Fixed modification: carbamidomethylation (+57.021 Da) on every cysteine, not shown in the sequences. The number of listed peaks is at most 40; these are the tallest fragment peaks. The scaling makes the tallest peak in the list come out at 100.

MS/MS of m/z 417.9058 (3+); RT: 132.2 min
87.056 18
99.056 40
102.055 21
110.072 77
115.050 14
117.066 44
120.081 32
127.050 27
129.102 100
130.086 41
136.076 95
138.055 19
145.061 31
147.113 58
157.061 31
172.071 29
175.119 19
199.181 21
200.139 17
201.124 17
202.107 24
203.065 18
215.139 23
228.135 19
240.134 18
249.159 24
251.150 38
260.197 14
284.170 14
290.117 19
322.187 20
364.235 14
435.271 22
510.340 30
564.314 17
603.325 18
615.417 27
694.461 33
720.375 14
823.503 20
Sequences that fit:
1. GSGNLEAIHLIK, confident
Molecular formula: C55H94N16O17 | Calculated monoisotopic mass: 1250.6983 Da | Mass error: -2.2 ppm | Share of listed intensity explained: 48% | Cleavages seen: 6 of 11 | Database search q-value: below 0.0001 | Source protein: T-complex protein 1 subunit beta (cct2, Q6PBW6) | Order not shown by the fragments: G1-S2, G3-L5, A7-I8, H9-L10
Marked peaks: 147.11 y1, 260.20 y2, 510.34 y4, 694.46 y6, 823.50 y7, 145.06 b2, 129.10 y1-18, 130.09 y1-17, 127.05 b2-18, 117.07 a2, 322.19 internal AIH, 364.24 internal IHL, 435.27 internal AIHL, 87.06 imm N, 102.06 imm E, 110.07 imm H

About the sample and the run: Species of origin: Danio rerio. The sample: material: whole brain homogenate. Digestion protease: trypsin. These spectra were measured on Q Exactive.